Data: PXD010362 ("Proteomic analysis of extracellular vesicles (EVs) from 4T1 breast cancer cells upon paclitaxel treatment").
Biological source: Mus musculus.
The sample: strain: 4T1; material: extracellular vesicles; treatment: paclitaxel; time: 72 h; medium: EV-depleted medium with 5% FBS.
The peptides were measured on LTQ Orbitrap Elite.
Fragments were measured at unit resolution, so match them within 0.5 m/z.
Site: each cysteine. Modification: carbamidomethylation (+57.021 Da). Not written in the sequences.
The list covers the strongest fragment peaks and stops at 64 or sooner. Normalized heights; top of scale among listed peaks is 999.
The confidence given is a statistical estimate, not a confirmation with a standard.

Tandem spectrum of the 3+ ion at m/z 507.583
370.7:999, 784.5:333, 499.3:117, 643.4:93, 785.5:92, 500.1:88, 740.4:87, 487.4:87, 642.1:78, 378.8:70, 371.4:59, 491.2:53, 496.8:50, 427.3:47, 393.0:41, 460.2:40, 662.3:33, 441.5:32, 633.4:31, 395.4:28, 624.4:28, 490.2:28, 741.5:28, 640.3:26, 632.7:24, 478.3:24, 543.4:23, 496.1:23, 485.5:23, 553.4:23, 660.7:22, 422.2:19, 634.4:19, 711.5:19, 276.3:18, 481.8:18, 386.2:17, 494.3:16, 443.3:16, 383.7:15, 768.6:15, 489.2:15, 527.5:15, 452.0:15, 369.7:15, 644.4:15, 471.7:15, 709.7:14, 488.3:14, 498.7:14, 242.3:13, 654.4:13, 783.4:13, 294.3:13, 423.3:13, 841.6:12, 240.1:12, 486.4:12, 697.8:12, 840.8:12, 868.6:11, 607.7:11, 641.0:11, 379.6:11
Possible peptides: no confident match